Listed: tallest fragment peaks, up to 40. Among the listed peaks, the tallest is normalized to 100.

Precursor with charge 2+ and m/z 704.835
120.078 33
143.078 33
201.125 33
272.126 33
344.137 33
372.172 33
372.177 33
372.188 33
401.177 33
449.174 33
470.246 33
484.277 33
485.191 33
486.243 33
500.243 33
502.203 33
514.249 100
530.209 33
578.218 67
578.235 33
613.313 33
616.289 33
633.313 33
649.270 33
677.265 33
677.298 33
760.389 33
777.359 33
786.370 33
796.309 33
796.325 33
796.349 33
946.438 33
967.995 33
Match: AAEELVFGEDEVT [0.75] or another sequence or form [0.25]
Precursor neutral mass: 1407.655 Da
Matched peaks:
120.078 33 imm. F
143.078 33 ?
201.125 33 y2-H2O
272.126 33 b3
344.137 33 ?
372.172 33 ?
372.177 33 EEL internal
372.188 33 ?
401.177 33 ?
449.174 33 ?
470.246 33 ?
484.277 33 ?
485.191 33 ?
486.243 33 ?
500.243 33 ?
502.203 33 ?
514.249 100 b5
530.209 33 ?
578.218 67 ?
578.235 33 ?
613.313 33 b6
616.289 33 ?
633.313 33 ?
649.270 33 y6
677.265 33 ?
677.298 33 ?
760.389 33 b7
777.359 33 ?
786.370 33 ?
796.309 33 ?
796.325 33 y7
796.349 33 ?
946.438 33 b9
967.995 33 ?

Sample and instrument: Species of origin: Chlamydomonas reinhardtii. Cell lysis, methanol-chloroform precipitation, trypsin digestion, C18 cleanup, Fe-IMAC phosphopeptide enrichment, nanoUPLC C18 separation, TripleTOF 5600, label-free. For digestion, trypsin was used. Measurements were performed with TripleTOF 5600 as the instrument.